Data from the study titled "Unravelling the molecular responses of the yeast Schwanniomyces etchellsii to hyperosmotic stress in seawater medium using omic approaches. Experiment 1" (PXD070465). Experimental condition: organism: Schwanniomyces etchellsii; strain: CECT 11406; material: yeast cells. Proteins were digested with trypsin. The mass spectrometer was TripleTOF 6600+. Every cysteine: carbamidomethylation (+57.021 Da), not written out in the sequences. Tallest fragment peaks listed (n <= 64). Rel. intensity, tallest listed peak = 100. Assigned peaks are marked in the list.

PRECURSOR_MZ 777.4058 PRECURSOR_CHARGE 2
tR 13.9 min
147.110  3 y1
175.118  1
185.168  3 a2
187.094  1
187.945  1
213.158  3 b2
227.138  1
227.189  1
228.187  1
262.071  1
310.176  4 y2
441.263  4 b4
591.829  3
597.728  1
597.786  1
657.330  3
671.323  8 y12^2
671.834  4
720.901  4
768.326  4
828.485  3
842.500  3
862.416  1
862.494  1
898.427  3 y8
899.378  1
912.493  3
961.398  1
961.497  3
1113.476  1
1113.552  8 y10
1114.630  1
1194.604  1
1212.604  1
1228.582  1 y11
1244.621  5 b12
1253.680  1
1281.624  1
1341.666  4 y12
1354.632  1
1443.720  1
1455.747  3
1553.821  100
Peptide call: VLLDSKDSTAVDYK (90%)
Mods: none; Molecular formula: C68H112N16O25; Precursor mass error: -0.9 ppm; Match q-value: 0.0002